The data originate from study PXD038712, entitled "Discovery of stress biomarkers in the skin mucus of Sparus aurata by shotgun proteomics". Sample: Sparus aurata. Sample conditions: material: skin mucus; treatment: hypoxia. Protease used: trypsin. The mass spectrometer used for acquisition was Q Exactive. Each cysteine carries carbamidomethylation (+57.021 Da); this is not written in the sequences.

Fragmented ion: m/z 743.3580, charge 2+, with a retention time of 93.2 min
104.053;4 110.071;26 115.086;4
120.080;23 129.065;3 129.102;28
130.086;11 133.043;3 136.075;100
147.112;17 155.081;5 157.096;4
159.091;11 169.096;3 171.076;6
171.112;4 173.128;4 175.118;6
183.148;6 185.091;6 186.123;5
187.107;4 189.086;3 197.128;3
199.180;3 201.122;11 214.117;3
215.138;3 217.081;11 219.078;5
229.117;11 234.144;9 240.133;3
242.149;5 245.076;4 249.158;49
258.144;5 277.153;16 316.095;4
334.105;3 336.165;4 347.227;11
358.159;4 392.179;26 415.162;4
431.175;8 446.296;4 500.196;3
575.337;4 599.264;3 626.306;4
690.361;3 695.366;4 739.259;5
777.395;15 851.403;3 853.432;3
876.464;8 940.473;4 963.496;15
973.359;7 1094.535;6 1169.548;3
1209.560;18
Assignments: 147.112: y1 | 234.144: y2 | 347.227: y3 | 446.296: y4 | 575.337: y5 | 690.361: y6 | 777.395: y7 | 876.464: y8 | 963.496: y9 | 1094.535: y10 | 1209.560: y11 | 277.153: b2 | 392.179: b3 | 129.102: y1-H2O | 130.086: y1-NH3 | 249.158: a2 | 169.096: int(SV-H2O) | 173.128: int(IS-CO) | 187.107: int(SV) | 201.122: int(IS) | 217.081: int(DE-CO) | 219.078: int(MS) | 229.117: int(LD) | 245.076: int(DE) | 316.095: int(DMS-H2O) | 334.105: int(DMS) | 431.175: int(VSDE) | 104.053: imm(M) | 136.075: imm(Y)
Candidate peptides:
#1 YLDMSVSDEVISK	high
Chemical formula: C64H104N14O24S
Precursor neutral mass: 1484.701 Da